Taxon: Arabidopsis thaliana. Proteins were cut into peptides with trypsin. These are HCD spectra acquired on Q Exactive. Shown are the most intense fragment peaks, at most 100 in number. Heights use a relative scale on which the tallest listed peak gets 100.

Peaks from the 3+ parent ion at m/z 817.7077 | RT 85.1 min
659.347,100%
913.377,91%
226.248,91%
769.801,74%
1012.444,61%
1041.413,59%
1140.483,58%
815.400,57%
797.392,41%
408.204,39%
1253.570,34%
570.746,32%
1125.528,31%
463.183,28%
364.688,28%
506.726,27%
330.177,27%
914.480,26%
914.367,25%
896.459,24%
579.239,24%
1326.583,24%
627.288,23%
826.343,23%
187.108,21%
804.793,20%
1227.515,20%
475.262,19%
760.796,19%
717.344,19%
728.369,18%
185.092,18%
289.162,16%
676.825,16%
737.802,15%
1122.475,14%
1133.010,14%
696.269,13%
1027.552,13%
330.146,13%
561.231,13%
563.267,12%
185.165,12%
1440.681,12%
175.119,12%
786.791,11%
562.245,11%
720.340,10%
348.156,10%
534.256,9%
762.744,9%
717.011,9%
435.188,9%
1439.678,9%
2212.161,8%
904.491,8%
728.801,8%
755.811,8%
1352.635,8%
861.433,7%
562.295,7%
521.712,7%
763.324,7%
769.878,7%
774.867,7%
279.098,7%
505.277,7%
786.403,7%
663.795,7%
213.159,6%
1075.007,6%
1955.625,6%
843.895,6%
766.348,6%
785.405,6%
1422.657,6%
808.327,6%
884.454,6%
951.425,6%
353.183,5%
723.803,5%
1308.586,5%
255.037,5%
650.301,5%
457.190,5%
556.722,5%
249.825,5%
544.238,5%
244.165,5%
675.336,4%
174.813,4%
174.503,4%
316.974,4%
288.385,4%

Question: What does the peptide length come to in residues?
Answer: The peptide is 23 residues long.

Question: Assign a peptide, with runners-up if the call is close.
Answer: SVPSYSGSPSYDVIVSS(ph)PSSVNR
P(correct): 0.99

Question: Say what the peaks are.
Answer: 175.12 is y1; 185.09 is internal PS; 185.17 is internal VI-CO; 187.11 is b2; 213.16 is internal VI; 255.04 is internal SS(ph); 279.10 is internal YD; 289.16 is y2; 330.15 is internal PSY-H2O; 330.18 is y6 2+; 348.16 is internal PSY; 353.18 is b4-H2O; 364.69 is y7-H3PO4 2+; 408.20 is y8-H3PO4 2+; 435.19 is internal PSYS; 457.19 is y8 2+; 463.18 is internal PSYD; 475.26 is y4; 506.73 is y9 2+; 534.26 is b5; 562.30 is y5; 563.27 is y10 2+; 579.24 is internal PSYSGS; 659.35 is y6; 675.34 is internal PSYDVI; 728.37 is y7-H3PO4; 808.33 is y7-H2O; 815.40 is y8-H3PO4; 826.34 is y7; 843.90 is y15 2+; 913.38 is y8; 1012.44 is y9; 1027.55 is y10-H3PO4; 1125.53 is y10; 1133.01 is y21 2+; 1227.52 is b12; 1326.58 is b13; 1439.68 is b14; 1440.68 is b14 iso1